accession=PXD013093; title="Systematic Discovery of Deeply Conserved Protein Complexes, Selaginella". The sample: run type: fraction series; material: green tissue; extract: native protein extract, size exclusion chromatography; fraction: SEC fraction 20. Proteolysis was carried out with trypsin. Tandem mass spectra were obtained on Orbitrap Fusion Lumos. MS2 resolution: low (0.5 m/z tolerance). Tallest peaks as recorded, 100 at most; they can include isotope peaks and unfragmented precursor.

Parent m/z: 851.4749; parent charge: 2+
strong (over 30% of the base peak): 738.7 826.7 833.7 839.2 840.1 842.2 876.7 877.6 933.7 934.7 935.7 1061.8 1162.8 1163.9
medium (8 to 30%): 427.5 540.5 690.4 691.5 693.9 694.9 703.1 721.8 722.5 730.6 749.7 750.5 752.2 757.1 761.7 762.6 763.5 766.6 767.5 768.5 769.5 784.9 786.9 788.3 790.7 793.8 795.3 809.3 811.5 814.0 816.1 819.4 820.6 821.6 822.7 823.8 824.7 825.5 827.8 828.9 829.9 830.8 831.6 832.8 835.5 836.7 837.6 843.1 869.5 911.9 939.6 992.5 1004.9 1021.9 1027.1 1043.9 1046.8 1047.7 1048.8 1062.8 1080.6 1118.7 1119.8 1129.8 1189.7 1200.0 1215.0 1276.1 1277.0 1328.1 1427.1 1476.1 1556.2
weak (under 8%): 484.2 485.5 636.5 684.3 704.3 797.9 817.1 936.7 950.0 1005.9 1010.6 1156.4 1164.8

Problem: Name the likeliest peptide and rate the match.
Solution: ILAEITGKPFEQVEK
P(correct): 99%
Alternatives: none found

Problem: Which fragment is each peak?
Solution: 876.7 y7 | 1162.8 y10 | 738.7 y13(2+) | 842.2 prec-H2O(2+) | 1061.8 y9 | 877.6 y7 iso1 | 1163.9 y10 iso1 | 826.7 b8 | 795.3 y14(2+) | 1062.8 y9 iso1 | 703.1 y12(2+) | 1427.1 b13 | 827.8 b8 iso1 | 427.5 b4 | 1200.0 b11 | 1476.1 y13 | 540.5 b5 | 485.5 y4-H2O

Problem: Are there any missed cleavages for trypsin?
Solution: Missed sites: 0.